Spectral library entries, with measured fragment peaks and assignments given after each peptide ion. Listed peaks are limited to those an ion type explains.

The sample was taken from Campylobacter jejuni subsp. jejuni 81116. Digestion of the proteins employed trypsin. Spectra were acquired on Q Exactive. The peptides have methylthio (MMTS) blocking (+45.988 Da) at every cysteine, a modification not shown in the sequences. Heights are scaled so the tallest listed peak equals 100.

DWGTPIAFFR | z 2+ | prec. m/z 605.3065
120.081 60 imm(F)
159.090 22 imm(W)
175.119 26 y1
274.120 62 a2
282.181 9 internal PIA
305.161 7 y2-NH3
359.139 10 b3
469.254 8 y3
540.293 14 y4
653.378 12 y5
733.403 7 y6-NH3
750.430 100 y6
890.486 14 y8-H2O
908.498 57 y8
Chance of being right: 0.99

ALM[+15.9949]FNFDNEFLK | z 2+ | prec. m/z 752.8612
102.055 14 imm(E)
120.080 100 imm(F)
332.163 7 b3
407.265 7 y3
650.351 7 y5
765.380 10 y6
912.445 9 y7
1026.485 11 y8
1173.556 18 y9
Chance of being right: 0.99

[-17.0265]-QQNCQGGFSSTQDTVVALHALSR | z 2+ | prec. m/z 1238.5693
110.072 37 imm(H)
120.080 32 imm(F)
158.092 5 y1-NH3
175.119 21 y1
201.123 8 internal TV
240.097 18 b2
251.151 8 internal LH
354.140 41 b3
375.235 15 y3
392.102 10 internal QNC
446.274 32 y4
475.139 16 a4
503.138 19 b4
583.331 100 y5
631.192 8 b5
688.215 27 b6
696.416 50 y6
745.236 20 b7
767.451 85 y7
866.524 50 y8
1066.632 48 y10
1410.752 27 y13
1497.787 26 y14
1584.827 60 y15
1845.909 32 y18
Chance of being right: 0.99